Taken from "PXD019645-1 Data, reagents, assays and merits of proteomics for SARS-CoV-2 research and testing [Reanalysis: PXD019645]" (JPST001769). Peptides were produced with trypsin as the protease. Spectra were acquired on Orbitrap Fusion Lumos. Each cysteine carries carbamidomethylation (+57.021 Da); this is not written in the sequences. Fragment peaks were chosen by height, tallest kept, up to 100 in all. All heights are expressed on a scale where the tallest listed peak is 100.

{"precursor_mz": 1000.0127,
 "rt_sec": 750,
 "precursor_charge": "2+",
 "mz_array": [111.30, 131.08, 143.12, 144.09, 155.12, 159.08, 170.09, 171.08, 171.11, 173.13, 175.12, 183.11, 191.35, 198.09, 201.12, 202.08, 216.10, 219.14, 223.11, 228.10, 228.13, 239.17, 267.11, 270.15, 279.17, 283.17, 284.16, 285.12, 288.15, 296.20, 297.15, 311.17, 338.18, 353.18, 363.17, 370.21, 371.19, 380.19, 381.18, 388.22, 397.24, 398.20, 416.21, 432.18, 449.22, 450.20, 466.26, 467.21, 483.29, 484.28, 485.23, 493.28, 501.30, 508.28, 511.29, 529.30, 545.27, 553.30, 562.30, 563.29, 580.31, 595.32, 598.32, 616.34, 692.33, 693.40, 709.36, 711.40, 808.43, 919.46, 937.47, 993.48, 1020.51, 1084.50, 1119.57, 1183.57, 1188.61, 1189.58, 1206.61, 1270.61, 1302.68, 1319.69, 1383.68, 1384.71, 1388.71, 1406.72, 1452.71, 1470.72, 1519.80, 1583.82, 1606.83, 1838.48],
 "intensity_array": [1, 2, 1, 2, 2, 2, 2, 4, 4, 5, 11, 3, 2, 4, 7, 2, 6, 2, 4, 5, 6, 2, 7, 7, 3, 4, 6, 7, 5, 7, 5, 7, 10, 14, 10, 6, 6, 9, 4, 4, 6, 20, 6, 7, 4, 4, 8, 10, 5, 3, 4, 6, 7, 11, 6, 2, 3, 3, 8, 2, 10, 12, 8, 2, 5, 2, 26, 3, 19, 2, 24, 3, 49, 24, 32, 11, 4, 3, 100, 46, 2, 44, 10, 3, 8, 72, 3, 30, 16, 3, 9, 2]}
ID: LGGTSLSLSVM[Oxidation]EVNSGIYR (50%); LGGTSLSISVM[Oxidation]EVNSGIYR (50%)
Precursor neutral mass: 1998.011 Da
Annotated peaks for the first candidate:
175.12  y1
338.18  y2
508.28  y4
595.32  y5
709.36  y6
808.43  y7
937.47  y8
1084.50  y9
1183.57  y10
1270.61  y11
1383.68  y12
1470.72  y13
1583.82  y14
171.11  b2
228.13  b3
416.21  b5
529.30  b6
616.34  b7
692.33  y6-NH3
919.46  y8-H2O
1020.51  y9-CH4SO
1119.57  y10-CH4SO
1206.61  y11-CH4SO
1319.69  y12-CH4SO
1406.72  y13-CH4SO
1452.71  y13-H2O
1519.80  y14-CH4SO
1606.83  y15-CH4SO
311.17  b4-H2O
398.20  b5-H2O
511.29  b6-H2O
598.32  b7-H2O
711.40  b8-H2O
143.12  a2
388.22  a5
501.30  a6
198.09  int GGT-H2O
216.10  int GGT
270.15  int SLS-H2O
288.15  int SLS